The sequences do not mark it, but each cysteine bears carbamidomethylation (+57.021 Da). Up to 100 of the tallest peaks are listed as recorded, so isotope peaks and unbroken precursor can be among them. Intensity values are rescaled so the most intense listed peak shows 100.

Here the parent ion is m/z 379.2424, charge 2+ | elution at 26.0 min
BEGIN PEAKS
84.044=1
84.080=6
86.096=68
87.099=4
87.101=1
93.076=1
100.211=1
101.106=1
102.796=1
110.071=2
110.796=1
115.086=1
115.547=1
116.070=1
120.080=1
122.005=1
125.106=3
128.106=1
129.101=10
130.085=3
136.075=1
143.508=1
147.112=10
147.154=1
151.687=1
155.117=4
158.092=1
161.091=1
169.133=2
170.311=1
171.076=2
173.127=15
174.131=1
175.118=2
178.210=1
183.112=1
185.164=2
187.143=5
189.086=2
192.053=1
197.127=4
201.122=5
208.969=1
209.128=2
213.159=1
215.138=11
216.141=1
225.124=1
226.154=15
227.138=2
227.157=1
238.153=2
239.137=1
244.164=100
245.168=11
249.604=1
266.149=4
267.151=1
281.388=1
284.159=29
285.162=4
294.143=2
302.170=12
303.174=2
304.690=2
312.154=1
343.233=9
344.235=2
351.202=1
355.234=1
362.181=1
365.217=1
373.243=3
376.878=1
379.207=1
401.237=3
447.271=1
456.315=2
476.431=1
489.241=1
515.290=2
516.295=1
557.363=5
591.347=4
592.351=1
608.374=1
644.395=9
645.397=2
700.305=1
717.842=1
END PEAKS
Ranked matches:
  LSTLVPK | 0.99
Theoretical neutral mass: 756.4745 Da | Mass error: -5.7 ppm | Explained intensity: 84% | Backbone bonds with an ion: 6 of 6 | Source protein: Iron-containing alcohol dehydrogenase (Fjoh_0760, A5FLW9) | Taxon: Flavobacterium johnsoniae
Annotation:
  147.11 y1
  244.16 y2
  343.23 y3
  456.32 y4
  557.36 y5
  644.40 y6
  201.12 b2
  302.17 b3
  129.10 y1-H2O
  130.09 y1-NH3
  226.15 y2-H2O
  227.14 y2-NH3
  183.11 b2-H2O
  284.16 b3-H2O
  173.13 a2
  161.09 internal ST-CO
  169.13 internal VP-CO
  171.08 internal ST-H2O
  185.16 internal LV-CO
  187.14 internal TL-CO
  189.09 internal ST
  197.13 internal VP
  213.16 internal LV
  215.14 internal TL
  401.24 internal STLV
  84.08 K-NH3 immonium
  86.10 L/I immonium
  101.11 K immonium
  87.10 L/I immonium iso1
  174.13 a2 iso1
  216.14 internal TL iso1
  227.16 y2-H2O iso1
  245.17 y2 iso1
  285.16 b3-H2O iso1
  303.17 b3 iso1
  344.24 y3 iso1
  645.40 y6 iso1

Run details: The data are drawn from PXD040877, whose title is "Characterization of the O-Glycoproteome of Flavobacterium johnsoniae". The sample analysed here came from Flavobacterium johnsoniae UW101. Conditions of this sample: strain: UW101; material: soluble fraction; extract: SDS-PAGE gel bands, trypsin digest. Protease: trypsin. Instrument = Orbitrap Fusion Lumos.